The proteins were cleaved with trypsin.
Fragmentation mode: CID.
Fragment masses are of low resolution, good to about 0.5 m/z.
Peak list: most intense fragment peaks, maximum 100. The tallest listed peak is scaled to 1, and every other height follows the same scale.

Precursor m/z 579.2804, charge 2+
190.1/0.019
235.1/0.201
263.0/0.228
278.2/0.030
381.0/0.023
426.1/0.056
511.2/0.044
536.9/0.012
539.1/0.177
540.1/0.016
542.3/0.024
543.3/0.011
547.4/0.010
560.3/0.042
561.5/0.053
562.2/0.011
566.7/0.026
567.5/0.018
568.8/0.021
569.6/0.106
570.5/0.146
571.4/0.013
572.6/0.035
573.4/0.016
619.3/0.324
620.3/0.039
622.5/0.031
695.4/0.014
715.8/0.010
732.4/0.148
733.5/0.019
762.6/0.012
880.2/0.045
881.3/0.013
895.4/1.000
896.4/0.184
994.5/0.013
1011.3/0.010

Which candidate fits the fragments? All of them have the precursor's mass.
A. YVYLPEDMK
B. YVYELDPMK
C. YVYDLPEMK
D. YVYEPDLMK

A, YVYLPEDMK.

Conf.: 99%
Peak identities: 278.2 -> y2+; 619.3 -> y5+; 732.4 -> y6+; 895.4 -> y7+; 263.0 -> b2+; 426.1 -> b3+; 539.1 -> b4+; 880.2 -> b7+; 235.1 -> a2+; 511.2 -> a4+; 570.5 -> precursor-H2O++; 540.1 -> b4+ isotope; 620.3 -> y5+ isotope; 733.5 -> y6+ isotope; 881.3 -> b7+ isotope; 896.4 -> y7+ isotope